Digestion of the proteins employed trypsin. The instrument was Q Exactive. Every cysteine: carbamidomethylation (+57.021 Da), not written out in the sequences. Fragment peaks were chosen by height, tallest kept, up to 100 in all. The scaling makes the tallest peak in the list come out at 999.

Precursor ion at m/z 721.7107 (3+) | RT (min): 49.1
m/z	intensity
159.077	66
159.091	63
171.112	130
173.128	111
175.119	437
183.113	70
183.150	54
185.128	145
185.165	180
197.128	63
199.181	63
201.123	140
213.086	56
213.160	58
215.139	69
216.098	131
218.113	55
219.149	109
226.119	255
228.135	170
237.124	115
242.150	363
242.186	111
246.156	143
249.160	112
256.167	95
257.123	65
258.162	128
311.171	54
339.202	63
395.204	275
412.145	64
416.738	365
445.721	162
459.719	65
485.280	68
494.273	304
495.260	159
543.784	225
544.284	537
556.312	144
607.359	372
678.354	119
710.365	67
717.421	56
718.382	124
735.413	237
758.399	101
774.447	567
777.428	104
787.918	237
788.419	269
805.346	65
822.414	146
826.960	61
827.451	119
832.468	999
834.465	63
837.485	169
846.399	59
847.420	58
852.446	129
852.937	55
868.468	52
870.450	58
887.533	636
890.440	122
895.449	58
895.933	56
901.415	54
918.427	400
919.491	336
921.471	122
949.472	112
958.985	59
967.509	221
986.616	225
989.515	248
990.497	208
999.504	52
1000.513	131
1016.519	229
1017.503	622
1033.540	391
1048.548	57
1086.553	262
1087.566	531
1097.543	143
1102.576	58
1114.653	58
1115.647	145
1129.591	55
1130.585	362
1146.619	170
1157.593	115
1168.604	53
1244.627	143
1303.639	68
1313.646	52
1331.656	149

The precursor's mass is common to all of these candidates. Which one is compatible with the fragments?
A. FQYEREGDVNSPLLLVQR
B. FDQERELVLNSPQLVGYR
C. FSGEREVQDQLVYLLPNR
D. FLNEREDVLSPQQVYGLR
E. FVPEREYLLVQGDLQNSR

Answer: B (FDQERELVLNSPQLVGYR).

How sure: 0.99
Fragment annotation:
y1 175.12
int(PQL) 339.20
y3 395.20
y7²⁺ 416.74
b7²⁺ 459.72
y4 494.27
y5 607.36
y6-NH3 718.38
y6 735.41
b6 805.35
y7 832.47
a7 890.44
b7-NH3 901.42
b7 918.43
y8 919.49
b8-H2O 999.50
y9-NH3 1016.52
b8 1017.50
y9 1033.54
y10-NH3 1129.59
b9 1130.59
y10 1146.62
b10 1244.63
b11-H2O 1313.65
b11 1331.66